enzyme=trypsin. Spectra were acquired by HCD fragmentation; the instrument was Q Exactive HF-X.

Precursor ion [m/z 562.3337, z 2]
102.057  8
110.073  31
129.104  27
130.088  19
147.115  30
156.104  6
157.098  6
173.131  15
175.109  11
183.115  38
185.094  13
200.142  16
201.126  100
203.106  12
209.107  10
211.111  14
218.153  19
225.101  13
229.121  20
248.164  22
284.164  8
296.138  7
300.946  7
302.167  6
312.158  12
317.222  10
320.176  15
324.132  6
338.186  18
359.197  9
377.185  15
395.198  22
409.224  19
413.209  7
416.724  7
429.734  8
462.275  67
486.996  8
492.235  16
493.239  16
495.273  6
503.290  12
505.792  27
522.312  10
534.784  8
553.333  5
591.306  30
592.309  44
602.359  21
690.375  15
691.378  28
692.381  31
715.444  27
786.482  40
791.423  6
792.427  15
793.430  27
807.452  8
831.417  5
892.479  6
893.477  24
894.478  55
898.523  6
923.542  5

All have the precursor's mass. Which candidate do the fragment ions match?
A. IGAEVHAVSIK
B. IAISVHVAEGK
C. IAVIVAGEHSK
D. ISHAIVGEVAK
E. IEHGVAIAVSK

ISHAIVGEVAK (D). b and y ions matched to peaks: 2 for A, 3 for B, 2 for C, 15 for D and 2 for E.

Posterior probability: 99%
Peak annotations:
201.126 → b2
462.275 → y9++
786.482 → y8
183.115 → b2-H2O
110.073 → immonium H
147.115 → y1
715.444 → y7
505.792 → y10++
129.104 → y1-H2O
602.359 → y6
218.153 → y2
409.224 → b4
130.088 → y1-NH3
338.186 → b3
200.142 → y2-H2O
320.176 → b3-H2O
173.131 → a2
225.101 → int(SH)
503.290 → y5
209.107 → int(HA)
317.222 → y3
522.312 → b5
807.452 → b8
102.057 → immonium E
296.138 → int(SHA)
157.098 → int(VG)
553.333 → precursor-H2O++
923.542 → y9
Probably mixed in: EVTTVVDETK (2+), giving b2 229.121, y2 248.164, y4 492.235, y5 591.306, y6 690.375, y7 791.423, y8 892.479